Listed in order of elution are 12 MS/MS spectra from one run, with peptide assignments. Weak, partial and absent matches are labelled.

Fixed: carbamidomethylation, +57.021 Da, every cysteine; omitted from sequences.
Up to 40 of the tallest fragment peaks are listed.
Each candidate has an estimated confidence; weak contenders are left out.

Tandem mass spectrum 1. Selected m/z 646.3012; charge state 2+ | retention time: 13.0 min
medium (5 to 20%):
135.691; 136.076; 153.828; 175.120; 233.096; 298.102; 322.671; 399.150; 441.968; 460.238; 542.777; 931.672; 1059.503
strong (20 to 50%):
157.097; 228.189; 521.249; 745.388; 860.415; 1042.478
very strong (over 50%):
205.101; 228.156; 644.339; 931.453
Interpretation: TMQADTPNSQAK
P(correct): 0.90
Theoretical neutral mass: 1290.5874 Da
Taxon: Equus caballus
Neutral mass: 1290.588 Da
Assigned peaks: 205.101 a_2, 233.096 b_2, 322.671 y_6^2+, 521.249 y_10-H2O^2+, 644.339 y_6, 745.388 y_7, 860.415 y_8, 931.453 y_9, 1042.478 y_10-NH3, 1059.503 y_10

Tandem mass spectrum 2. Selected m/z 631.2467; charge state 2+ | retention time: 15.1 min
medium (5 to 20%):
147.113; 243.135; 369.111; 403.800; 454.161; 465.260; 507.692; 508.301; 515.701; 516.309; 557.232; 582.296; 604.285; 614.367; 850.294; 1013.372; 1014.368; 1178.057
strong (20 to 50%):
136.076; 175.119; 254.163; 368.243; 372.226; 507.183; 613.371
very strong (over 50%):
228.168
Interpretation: unidentified
Neutral mass: 1260.479 Da

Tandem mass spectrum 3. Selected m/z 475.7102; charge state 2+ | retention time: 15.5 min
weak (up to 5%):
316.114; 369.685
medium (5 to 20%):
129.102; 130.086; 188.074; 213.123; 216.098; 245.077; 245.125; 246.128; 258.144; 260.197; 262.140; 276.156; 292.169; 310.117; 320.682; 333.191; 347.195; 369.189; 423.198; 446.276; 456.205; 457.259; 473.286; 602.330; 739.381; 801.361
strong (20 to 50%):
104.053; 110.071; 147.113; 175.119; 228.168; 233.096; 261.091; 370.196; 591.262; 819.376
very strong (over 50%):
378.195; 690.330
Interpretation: MEVDEAEK
P(correct): 0.95
Theoretical neutral mass: 949.4063 Da
Neutral mass: 949.406 Da
Assigned peaks: 104.053 immonium M, 129.102 y_1-H2O, 130.086 y_1-NH3, 147.113 y_1, 233.096 a_2, 245.077 DE internal, 258.144 y_2-H2O, 261.091 b_2, 276.156 y_2, 316.114 DEA internal, 347.195 y_3, 591.262 y_5, 690.330 y_6, 801.361 y_7-H2O, 819.376 y_7

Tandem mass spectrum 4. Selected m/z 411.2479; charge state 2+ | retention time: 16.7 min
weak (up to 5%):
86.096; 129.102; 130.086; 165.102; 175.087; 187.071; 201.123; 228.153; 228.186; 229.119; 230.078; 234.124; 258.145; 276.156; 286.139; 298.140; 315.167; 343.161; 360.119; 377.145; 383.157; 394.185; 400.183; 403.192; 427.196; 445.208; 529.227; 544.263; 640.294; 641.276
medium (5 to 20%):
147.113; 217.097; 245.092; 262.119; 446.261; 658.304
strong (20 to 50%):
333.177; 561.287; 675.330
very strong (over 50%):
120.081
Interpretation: unknown
Neutral mass: 820.481 Da
Some peaks fit a peptide that may have been co-isolated: FNDLGEK [z=2] - 147.113 y_1, 262.119 b_2, 276.156 y_2, 333.177 y_3, 377.145 b_3, 446.261 y_4, 561.287 y_5, 675.330 y_6

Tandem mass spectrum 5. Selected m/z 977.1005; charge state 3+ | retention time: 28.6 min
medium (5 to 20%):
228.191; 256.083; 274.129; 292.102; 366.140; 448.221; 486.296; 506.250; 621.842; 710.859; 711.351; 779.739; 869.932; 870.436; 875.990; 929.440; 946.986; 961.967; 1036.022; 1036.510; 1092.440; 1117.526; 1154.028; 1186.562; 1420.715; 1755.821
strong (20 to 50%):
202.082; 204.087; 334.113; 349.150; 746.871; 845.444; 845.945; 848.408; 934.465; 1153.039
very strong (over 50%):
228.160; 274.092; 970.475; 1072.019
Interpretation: no peptide assigned
Neutral mass: 2928.280 Da

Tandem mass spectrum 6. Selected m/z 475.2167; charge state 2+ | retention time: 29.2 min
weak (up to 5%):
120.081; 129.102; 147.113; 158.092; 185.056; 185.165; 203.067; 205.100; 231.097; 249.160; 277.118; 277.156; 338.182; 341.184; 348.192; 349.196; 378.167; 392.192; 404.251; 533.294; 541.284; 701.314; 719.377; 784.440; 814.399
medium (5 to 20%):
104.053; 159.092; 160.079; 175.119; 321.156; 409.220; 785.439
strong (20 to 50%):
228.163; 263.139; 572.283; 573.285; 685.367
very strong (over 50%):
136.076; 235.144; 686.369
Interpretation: DDWESGLK
P(correct): 0.80
Alternative assignments: anything else [0.20]
Neutral mass: 948.419 Da
Assigned peaks: 129.102 y_1-H2O, 147.113 y_1, 159.092 immonium W, 203.067 a_2, 404.251 y_4, 533.294 y_5, 719.377 y_6
Probable co-eluting peptide: YVIYAYR [z=2] - 175.119 y_1, 263.139 b_2, 338.182 y_2, 409.220 y_3, 572.283 y_4, 685.367 y_5, 784.440 y_6

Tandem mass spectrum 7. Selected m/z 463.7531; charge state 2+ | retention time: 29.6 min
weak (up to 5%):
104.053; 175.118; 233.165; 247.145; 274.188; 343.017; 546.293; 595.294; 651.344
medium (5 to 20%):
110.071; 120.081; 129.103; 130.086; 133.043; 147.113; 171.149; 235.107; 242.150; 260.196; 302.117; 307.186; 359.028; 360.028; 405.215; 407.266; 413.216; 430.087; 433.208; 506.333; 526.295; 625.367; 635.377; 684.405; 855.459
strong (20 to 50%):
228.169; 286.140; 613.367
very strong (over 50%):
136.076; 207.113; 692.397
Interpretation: unknown
Neutral mass: 925.492 Da

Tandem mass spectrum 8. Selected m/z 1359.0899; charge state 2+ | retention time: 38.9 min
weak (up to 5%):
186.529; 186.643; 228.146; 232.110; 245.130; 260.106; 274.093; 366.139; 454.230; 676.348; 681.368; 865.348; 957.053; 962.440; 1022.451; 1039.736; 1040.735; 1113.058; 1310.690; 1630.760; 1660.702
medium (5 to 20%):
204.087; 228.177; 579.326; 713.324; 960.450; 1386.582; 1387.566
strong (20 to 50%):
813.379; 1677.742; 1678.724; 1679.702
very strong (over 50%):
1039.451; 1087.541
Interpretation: no confident match
Neutral mass: 2716.165 Da

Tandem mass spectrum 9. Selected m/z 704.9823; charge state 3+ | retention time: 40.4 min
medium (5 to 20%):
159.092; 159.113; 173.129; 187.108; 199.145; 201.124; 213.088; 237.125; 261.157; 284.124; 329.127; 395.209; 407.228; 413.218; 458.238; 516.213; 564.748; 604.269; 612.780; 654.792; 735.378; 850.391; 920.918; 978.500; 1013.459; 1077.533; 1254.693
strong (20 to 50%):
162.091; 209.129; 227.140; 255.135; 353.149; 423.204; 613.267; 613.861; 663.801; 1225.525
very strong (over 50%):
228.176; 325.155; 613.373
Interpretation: unassigned
Neutral mass: 2111.925 Da

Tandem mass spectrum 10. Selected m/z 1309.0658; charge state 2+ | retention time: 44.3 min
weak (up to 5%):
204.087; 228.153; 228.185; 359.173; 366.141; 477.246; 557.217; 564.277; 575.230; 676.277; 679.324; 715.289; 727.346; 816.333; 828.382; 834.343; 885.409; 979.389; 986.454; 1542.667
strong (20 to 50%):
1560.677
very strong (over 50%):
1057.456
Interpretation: unidentified
Neutral mass: 2616.117 Da

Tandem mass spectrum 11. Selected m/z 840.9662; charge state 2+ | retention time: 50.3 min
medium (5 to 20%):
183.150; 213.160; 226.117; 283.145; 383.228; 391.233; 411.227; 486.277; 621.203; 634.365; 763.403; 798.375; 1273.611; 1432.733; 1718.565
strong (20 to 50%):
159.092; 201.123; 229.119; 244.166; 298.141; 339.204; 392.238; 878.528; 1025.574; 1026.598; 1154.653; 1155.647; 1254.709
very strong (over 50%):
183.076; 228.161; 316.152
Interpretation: IDSLVEFPIYIFPK
P(correct): 0.75
Alternative assignments: anything else [0.25]
Neutral mass: 1679.918 Da
Assigned peaks: 201.123 a_2, 229.119 b_2, 244.166 y_2, 298.141 b_3-H2O, 316.152 b_3, 391.233 y_3, 411.227 b_4-H2O

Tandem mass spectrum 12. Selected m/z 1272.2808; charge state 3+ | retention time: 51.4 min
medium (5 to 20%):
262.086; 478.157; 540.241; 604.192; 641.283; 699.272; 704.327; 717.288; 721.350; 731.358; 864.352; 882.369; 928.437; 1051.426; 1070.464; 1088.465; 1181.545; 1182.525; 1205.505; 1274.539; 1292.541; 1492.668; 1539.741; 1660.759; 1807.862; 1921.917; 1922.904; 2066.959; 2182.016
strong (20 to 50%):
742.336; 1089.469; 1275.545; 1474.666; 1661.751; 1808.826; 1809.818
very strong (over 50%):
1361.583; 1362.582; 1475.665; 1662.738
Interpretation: none found
Neutral mass: 3813.821 Da
Some peaks fit a peptide that may have been co-isolated: CTTDGSLFWISWCSVTTSYDR [z=2] - 262.086 b_2, 478.157 b_4, 540.241 y_4, 742.336 y_6, 882.369 b_8, 928.437 y_8, 1088.465 y_9, 1274.539 y_10, 1361.583 y_11, 1474.666 y_12

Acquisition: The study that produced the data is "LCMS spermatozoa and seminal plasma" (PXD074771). The sample was prepared from Equus caballus. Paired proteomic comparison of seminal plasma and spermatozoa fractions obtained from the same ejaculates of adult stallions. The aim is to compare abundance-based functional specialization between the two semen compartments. Ejaculates separated into seminal plasma and sperm pellet; proteins digested and analysed by Vanquish nanoLC with Orbitrap Exploris 240 in DDA mode; Sequest HT search against horse UniProt proteome, 1% FDR. Conditions of this sample: material: spermatozoa (semen pellet). For digestion, trypsin was used. MS/MS fragmentation: HCD.